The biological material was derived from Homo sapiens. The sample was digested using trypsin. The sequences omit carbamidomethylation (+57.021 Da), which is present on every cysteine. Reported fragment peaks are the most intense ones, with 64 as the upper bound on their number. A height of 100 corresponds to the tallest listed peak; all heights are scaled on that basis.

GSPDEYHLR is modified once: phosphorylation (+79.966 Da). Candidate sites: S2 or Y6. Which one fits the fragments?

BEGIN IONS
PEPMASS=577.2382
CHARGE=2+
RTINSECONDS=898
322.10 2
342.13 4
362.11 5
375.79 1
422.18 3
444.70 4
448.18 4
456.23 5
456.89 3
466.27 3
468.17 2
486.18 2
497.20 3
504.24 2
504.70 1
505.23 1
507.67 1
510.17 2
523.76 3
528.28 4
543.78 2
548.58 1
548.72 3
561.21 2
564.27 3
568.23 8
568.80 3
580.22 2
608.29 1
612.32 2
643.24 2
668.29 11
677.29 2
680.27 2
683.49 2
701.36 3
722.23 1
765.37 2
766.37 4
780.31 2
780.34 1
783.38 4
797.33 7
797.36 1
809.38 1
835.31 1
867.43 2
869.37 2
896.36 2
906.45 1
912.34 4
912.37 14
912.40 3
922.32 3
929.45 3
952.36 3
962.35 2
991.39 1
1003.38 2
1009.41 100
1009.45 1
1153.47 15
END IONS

Y6 bears the modification, and the peptide is GSPDEY[Phospho]HLR. Y6 accounts for y4 at 668.29, y6 at 912.37 and y7 at 1009.41, which S2 cannot do.

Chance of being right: 99%
Explained peaks:
342.13	int PDE
468.17	b5-H2O
486.18	b5
548.72	y8^2+
568.23	precursor-H2O^2+
668.29	y4
780.31	y5-NH3
797.33	y5
835.31	int PDEY[Phospho]HL
912.37	y6
991.39	y7-H2O
1009.41	y7
1153.47	precursor